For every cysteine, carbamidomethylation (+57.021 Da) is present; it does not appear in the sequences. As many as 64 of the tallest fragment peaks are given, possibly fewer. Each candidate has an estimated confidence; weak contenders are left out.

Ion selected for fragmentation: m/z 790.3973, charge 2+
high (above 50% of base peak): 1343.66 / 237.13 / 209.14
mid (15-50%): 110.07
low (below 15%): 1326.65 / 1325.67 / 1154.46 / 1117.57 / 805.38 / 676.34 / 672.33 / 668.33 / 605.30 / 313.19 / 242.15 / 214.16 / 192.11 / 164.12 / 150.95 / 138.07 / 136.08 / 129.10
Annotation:
| m/z | ion |
|---|---|
| 110.07 | imm. H |
| 129.10 | y1-H2O |
| 209.14 | a2 |
| 237.13 | b2 |
| 313.19 | int(GAAL) |
| 605.30 | y5 |
| 672.33 | y13++ |
| 676.34 | y6 |
| 805.38 | y7 |
| 1117.57 | y11 |
| 1343.66 | y13 |
Top candidate: HVPEGAALEAGWNTK
Confidence in the match: 90%
Chemical formula: C70H106N20O22
Mass error: +0.6 ppm
Bond coverage: 5 of 14
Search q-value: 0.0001
Neutral mass: 1578.780 Da

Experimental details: Organism: Solanum lycopersicum. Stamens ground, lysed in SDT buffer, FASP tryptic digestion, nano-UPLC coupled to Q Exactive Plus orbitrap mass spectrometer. The sample: strain: Micro-Tom; material: stamens from 10 mm floral buds. Digestion: trypsin.